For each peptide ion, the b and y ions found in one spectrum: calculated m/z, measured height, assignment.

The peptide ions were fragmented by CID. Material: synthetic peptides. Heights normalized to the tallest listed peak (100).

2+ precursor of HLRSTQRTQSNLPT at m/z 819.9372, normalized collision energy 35
251.150   4 (b2)
330.202   6 (y3)
407.251   5 (b3)
444.245   3 (y4)
458.746   1 (y8^2+)
490.773   9 (b8^2+)
531.277   1 (y5)
554.802   9 (b9^2+)
573.299   4 (y10^2+)
595.331   5 (b5)
598.318   10 (b10^2+)
655.340   100 (b11^2+)
659.336   7 (y6)
694.866   39 (y12^2+)
711.882   60 (b12^2+)
723.390   22 (b6)
751.408   43 (y13^2+)
760.384   37 (y7)
760.408   37 (b13^2+)
879.491   9 (b7)
916.485   7 (y8)
980.538   1 (b8)
1044.543   2 (y9)
1108.597   1 (b9)
1145.591   11 (y10)
1195.629   2 (b10)
1232.623   39 (y11)
1309.672   1 (b11)
1388.724   3 (y12)
1422.756   2 (b12)

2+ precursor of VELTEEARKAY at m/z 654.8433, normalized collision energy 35
182.081   1 (y1)
229.118   23 (b2)
253.118   3 (y2)
304.679   1 (y5^2+)
342.202   7 (b3)
369.201   1 (y6^2+)
381.213   6 (y3)
433.722   3 (y7^2+)
443.250   5 (b4)
464.740   1 (b8^2+)
484.246   18 (y8^2+)
528.788   10 (b9^2+)
537.314   12 (y4)
540.788   100 (y9^2+)
564.306   85 (b10^2+)
572.293   3 (b5)
605.309   25 (y10^2+)
608.352   23 (y5)
701.335   3 (b6)
737.394   29 (y6)
772.372   1 (b7)
866.437   29 (y7)
928.473   12 (b8)
967.484   37 (y8)
1056.568   9 (b9)
1080.568   22 (y9)
1127.605   1 (b10)
1209.611   1 (y10)

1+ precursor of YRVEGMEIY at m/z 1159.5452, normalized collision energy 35
320.172   1 (b2)
419.240   3 (b3)
424.208   1 (y3)
548.283   56 (b4)
555.248   1 (y4)
605.304   3 (b5)
612.270   1 (y5)
736.345   11 (b6)
741.312   1 (y6)
840.381   1 (y7)
865.387   100 (b7)
978.471   26 (b8)
996.482   72 (y8)

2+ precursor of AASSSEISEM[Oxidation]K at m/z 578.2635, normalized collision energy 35
230.114   10 (b3)
294.148   15 (y2)
312.157   1 (y5^2+)
317.146   7 (b4)
376.678   1 (y6^2+)
404.178   5 (b5)
420.194   3 (y7^2+)
423.191   16 (y3)
463.710   3 (y8^2+)
507.226   49 (y9^2+)
510.223   100 (y4)
533.220   21 (b6)
542.745   14 (y10^2+)
623.307   48 (y5)
646.304   31 (b7)
733.336   8 (b8)
752.349   34 (y6)
839.382   81 (y7)
862.379   8 (b9)
926.414   27 (y8)
1009.414   7 (b10)
1013.446   40 (y9)
1084.483   1 (y10)

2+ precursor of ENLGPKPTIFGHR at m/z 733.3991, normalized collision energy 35
244.093   2 (b2)
312.178   2 (y2)
357.177   1 (b3)
369.199   4 (y3)
414.198   2 (b4)
414.230   2 (y7^2+)
419.227   3 (b8^2+)
478.277   3 (y8^2+)
511.251   1 (b5)
516.268   12 (y4)
526.804   8 (y9^2+)
549.303   1 (b10^2+)
555.314   32 (y10^2+)
577.814   1 (b11^2+)
611.856   34 (y11^2+)
629.352   5 (y5)
639.346   4 (b6)
646.343   5 (b12^2+)
668.878   32 (y12^2+)
736.399   1 (b7)
827.452   100 (y7)
837.446   1 (b8)
950.531   2 (b9)
955.547   6 (y8)
1052.600   33 (y9)
1097.599   1 (b10)
1109.621   17 (y10)
1154.620   2 (b11)
1222.705   2 (y11)
1291.679   13 (b12)
1336.748   1 (y12)